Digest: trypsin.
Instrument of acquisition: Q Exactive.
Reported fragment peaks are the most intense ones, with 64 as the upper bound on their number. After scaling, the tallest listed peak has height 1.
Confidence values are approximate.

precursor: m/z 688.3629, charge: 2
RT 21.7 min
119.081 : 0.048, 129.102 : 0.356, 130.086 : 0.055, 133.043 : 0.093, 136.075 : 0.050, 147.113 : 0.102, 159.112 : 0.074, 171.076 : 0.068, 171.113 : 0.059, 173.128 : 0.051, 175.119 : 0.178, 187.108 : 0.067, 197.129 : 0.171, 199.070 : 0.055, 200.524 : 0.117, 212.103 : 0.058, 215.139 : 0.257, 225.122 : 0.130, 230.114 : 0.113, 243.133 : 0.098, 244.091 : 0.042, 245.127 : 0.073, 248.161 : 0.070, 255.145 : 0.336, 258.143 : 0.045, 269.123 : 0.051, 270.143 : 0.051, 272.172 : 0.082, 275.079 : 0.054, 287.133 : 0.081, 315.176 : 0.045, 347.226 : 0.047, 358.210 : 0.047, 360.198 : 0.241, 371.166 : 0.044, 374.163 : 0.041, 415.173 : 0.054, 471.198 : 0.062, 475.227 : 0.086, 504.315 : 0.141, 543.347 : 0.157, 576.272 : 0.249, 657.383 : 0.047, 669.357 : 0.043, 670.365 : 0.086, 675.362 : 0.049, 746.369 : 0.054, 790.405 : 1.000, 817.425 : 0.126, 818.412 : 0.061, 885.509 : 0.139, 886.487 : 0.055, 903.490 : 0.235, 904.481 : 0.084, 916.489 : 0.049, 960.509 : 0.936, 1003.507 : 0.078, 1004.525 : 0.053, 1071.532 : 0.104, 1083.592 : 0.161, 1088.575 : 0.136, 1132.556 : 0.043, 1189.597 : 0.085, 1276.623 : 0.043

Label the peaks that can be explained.
y1	175.119
y3	360.198
y4	475.227
y5	576.272
y7	790.405
y8	903.490
y9	960.509
y10	1088.575
b2	187.108
y10-NH3	1071.532
b3-H2O	270.143
b7-H2O	669.357
a2	159.112
int GI	171.113
int IT-H2O	197.129
int TQ-H2O	212.103
int IT	215.139
int TQ	230.114
int TQG-H2O	269.123
int TQG	287.133

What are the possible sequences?
- VSTQGITLTDNAR [99%]

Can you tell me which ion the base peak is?
That's y7 at m/z 790.405, in other words the last 7 residues (TLTDNAR), charge 1+.

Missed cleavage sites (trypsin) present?
No, none.